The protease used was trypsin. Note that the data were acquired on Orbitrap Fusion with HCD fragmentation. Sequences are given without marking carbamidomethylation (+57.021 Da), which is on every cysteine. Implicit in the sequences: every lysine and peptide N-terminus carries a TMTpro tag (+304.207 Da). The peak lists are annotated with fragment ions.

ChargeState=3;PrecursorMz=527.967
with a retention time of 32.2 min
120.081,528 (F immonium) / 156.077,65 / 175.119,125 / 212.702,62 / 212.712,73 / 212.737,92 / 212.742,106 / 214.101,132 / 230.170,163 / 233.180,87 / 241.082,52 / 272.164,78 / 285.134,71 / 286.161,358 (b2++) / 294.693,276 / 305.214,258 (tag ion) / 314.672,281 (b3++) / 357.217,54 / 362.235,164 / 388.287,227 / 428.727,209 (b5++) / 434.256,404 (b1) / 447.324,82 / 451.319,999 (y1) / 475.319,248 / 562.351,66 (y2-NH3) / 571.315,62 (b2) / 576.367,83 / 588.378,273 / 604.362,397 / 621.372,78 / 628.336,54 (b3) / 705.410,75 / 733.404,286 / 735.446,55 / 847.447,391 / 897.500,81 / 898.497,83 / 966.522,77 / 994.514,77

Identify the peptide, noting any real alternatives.
1. EHGLDFQK (prob. 0.95)

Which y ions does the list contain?
y1.

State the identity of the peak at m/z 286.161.
m/z: 286.161 | Ion: b2++ | Description: the first 2 residues (EH), charge 2+

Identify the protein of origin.
Phosphomevalonate kinase (Pmvk, F7FJH6), residues 54 to 61.

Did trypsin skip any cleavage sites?
Zero.